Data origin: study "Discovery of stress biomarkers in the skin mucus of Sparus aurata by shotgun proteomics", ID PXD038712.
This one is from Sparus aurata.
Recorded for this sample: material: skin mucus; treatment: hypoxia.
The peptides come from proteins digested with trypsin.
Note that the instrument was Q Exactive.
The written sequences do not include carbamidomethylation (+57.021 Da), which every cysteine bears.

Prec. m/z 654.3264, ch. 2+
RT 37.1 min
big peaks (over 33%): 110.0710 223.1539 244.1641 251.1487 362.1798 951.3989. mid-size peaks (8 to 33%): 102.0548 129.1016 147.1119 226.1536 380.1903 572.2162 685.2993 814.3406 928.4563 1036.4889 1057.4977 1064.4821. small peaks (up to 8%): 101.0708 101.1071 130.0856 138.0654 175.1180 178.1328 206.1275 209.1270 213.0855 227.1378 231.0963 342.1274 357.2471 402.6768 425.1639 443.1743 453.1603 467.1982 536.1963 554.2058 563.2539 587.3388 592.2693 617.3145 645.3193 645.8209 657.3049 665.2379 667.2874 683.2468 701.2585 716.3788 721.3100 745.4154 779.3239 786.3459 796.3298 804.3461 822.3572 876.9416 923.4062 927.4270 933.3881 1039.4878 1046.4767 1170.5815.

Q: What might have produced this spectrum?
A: HLEPDETEIPK (almost certain)

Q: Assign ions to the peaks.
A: {"y(1)": 147.11, "y(2)": 244.16, "y(3)": 357.25, "y(5)": 587.34, "y(6)": 716.38, "y(8)": 928.46, "y(9)": 1057.50, "y(10)": 1170.58, "b(2)": 251.15, "b(3)": 380.19, "b(5)": 592.27, "b(6)": 721.31, "b(7)": 822.36, "b(8)": 951.40, "b(9)": 1064.48, "y(1)-H2O": 129.10, "y(1)-NH3": 130.09, "y(2)-H2O": 226.15, "y(2)-NH3": 227.14, "y(9)-H2O": 1039.49, "b(3)-H2O": 362.18, "b(7)-H2O": 804.35, "b(7)-H2O²⁺": 402.68, "b(8)-H2O": 933.39, "b(8)-H2O²⁺": 467.20, "b(9)-H2O": 1046.48, "a(2)": 223.15, "a(8)": 923.41, "a(9)": 1036.49, "precursor-H2O²⁺": 645.32, "int(PD)": 213.09, "int(ET)": 231.10, "int(EPD)": 342.13, "int(PDET)": 443.17, "int(PDETE)": 572.22, "int(PDETEI)": 685.30, "imm. K": 101.11, "imm. E": 102.05, "imm. H": 110.07}

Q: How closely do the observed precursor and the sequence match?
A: m/z calculated: 654.3275. Resulting error: -1.7 ppm.

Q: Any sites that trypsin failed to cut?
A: None.

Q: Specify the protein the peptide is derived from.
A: Nuclear GTPase SLIP-GC-like (LOC115575308, A0A671Y207), residues 493 to 503.

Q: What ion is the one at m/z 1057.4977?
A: Peak m/z 1057.4977 -> y(9): the last 9 residues (EPDETEIPK), charge 1+.